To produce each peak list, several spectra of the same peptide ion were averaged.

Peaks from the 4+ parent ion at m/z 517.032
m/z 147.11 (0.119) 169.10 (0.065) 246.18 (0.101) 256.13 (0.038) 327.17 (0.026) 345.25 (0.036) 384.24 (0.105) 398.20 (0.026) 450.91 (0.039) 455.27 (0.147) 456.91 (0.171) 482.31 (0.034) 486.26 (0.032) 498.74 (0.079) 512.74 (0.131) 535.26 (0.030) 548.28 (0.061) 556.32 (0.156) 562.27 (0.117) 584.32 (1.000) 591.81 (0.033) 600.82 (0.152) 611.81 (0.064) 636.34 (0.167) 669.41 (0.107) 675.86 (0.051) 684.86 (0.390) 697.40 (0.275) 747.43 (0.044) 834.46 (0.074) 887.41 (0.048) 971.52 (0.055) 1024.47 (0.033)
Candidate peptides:
1. RNLAELPASAAHSHQHVVK (prob. 99%)
PTMs: none; Calculated mass: 2064.0977 Da; Share of listed intensity explained: 86%; Cleavages seen: 13 of 18; Order not shown by the fragments: R1-L3, S9-A11, H14-Q15
Identified fragments:
y1 147.11
int. PA 169.10
y2 246.18
int. PAS 256.13
int. PASA 327.17
y3 345.25
b3 384.24
int. PASAA 398.20
b4 455.27
y13 3+ 456.91
y4 482.31
y8 2+ 486.26
int. PASAAH 535.26
a5 556.32
b5 584.32
y11-H2O 2+ 591.81
y11 2+ 600.82
y12 2+ 636.34
a6 669.41
y13-H2O 2+ 675.86
y13 2+ 684.86
b6 697.40
y6 747.43
y7 834.46
y8 971.52

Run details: The sample material stems from Escherichia coli. Fragmentation used: HCD.